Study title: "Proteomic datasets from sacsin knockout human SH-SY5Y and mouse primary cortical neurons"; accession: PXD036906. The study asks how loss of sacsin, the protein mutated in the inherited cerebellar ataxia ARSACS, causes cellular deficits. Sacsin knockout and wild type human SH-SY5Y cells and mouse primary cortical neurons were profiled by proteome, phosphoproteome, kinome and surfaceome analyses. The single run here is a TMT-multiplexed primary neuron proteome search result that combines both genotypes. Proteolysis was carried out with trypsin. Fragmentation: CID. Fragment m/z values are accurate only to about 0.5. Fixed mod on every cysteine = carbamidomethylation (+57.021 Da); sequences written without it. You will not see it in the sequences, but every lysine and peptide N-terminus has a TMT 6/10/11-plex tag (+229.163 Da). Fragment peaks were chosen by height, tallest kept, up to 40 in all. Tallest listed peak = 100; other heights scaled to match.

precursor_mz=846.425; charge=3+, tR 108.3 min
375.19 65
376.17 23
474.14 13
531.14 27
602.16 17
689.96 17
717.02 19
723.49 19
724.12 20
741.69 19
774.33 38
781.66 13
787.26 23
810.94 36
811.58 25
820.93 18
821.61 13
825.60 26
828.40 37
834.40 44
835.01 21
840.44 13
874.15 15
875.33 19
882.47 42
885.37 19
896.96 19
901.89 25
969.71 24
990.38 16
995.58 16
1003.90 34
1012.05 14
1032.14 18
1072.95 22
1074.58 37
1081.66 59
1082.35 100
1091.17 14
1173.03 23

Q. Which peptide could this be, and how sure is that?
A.
#1 LMELSATVENETDTGDAGVSLR [99%]

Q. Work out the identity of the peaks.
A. [(1082.35, "b19++"), (375.19, "y3"), (882.47, "b14++"), (774.33, "y8"), (1074.58, "b8"), (1003.90, "b17++"), (531.14, "y5"), (901.89, "b15-H2O++"), (376.17, "y3 isotope"), (1173.03, "b21-H2O++"), (1072.95, "b19-H2O++"), (875.33, "y9"), (990.38, "y10"), (840.44, "precursor-H2O+++"), (781.66, "y15++"), (474.14, "b2 or y4")]

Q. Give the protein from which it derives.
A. Centrosomal protein of 170 kDa (Cep170, Q6A065), residues 600 to 621.

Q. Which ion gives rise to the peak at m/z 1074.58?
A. m/z 1074.58 is b8: the first 8 residues (LMELSATV), charge 1+.

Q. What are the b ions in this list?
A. b8, b14, b17 and b19.